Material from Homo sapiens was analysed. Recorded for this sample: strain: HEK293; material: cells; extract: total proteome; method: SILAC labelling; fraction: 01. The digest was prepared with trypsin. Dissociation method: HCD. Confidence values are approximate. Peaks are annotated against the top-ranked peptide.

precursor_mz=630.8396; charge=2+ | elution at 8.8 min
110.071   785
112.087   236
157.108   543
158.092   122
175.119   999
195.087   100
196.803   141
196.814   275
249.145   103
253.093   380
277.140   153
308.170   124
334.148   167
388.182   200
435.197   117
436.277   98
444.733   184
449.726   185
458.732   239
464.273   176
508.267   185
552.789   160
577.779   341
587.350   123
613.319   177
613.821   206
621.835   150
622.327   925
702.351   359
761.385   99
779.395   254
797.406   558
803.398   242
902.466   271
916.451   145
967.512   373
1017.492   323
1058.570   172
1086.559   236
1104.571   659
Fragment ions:
110.071 immonium H
112.087 immonium R-NH3
157.108 y1-H2O
158.092 y1-NH3
175.119 y1
195.087 internal-HG
277.140 b2-NH3
308.170 internal-HGI
436.277 a4
449.726 b8-H2O++
458.732 b8++
464.273 b4
508.267 b9++
552.789 y10++
621.835 precursor-H2O++
622.327 precursor-NH3++
761.385 b7-H2O
779.395 b7
797.406 y7
916.451 b8
967.512 y9
1058.570 a10
1086.559 b10
1104.571 y10
Candidate peptides:
#1 RHGIPMSHVAR: secure, 99%
Error: -1.8 ppm
Protein: Low molecular weight phosphotyrosine protein phosphatase (ACP1, P24666)
Protein's organism: Homo sapiens
Residues the ladder does not order: G3-I4, P5-S7